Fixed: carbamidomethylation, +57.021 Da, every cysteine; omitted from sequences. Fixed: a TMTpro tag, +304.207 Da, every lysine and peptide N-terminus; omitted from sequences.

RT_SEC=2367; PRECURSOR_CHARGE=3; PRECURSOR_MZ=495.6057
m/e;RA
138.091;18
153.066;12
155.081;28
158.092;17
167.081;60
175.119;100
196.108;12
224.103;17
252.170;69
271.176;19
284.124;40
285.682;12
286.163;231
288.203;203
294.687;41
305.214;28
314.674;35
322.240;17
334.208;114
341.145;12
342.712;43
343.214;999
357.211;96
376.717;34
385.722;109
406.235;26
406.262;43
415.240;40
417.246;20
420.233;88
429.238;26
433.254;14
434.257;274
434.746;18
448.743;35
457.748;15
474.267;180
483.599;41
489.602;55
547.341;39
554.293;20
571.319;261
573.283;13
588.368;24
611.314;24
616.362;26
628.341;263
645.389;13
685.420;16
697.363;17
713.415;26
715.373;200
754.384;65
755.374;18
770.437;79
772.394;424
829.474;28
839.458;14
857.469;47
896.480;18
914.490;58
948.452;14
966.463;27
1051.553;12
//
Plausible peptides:
* EIS[-18.0106]PGSGPGEIR (high)
Mods: dehydration on S3
Calculated monoisotopic mass: 1483.7955 Da
Precursor mass error: -0.2 ppm
Bonds covered: 11 of 11
Stretches of unproven order: none
Ions assigned: 175.119: y1; 288.203: y2; 417.246: y3; 474.267: y4; 571.319: y5; 286.163: y5++; 628.341: y6; 314.674: y6++; 715.373: y7; 772.394: y8; 1051.553: y11; 434.257: b1; 547.341: b2; 616.362: b3; 713.415: b4; 770.437: b5; 857.469: b6; 914.490: b7; 158.092: y1-NH3; 271.176: y2-NH3; 554.293: y5-NH3; 611.314: y6-NH3; 697.363: y7-H2O; 754.384: y8-H2O; 755.374: y8-NH3; 839.458: b6-H2O; 896.480: b7-H2O; 406.262: a1; 588.368: a3; 685.420: a4; 829.474: a6; 489.602: p-H2O+++; 155.081: int. PG; 167.081: int. S[-18.0106]P; 224.103: int. S[-18.0106]PG; 284.124: int. PGE; 341.145: int. GPGE; 305.214: tag ion

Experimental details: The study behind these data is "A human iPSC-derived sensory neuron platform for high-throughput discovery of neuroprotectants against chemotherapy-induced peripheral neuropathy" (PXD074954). Material from Homo sapiens was analysed. Experimental condition: run type: fraction series; extract: Fe-NTA phosphopeptide enrichment; fraction: 7. Digest: trypsin. Fragment spectra were generated by HCD and measured on Orbitrap Ascend.